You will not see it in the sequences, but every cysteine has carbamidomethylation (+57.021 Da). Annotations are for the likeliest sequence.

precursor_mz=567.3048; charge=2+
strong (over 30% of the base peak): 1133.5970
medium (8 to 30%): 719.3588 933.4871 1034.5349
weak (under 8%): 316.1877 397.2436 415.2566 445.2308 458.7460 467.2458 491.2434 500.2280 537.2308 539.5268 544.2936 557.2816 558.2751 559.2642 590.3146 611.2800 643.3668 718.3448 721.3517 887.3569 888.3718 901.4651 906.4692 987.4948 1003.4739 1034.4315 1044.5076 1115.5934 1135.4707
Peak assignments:
precursor 1133.60
y9 1034.53
y8 933.49
y7 719.36
y6 590.31
b3-H2O 397.24
y8++ 467.25
b3 415.26
b5 643.37
b4 544.29
internal K(hib)EVD 558.28
internal TK(hib)E 445.23
y5 491.24
b9 987.49
Best match: VTK(hib)EVDAASK, probability 0.90
Elemental formula: C48H84N12O19
Theoretical neutral mass: 1132.5976 Da
Mass error: -2.2 ppm
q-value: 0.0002
Protein match: Craniofacial development protein 1 (Cfdp1, O88271)
Organism: Mus musculus
Order taken from the database: D6-S9

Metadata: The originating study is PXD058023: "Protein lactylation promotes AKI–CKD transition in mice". Origin (species): Mus musculus. Conditions of this sample: material: kidney. Digest: trypsin. Mass spectrometer: timsTOF Pro. Fragment peaks have been charge-reduced to 1+ wherever their charge could be determined.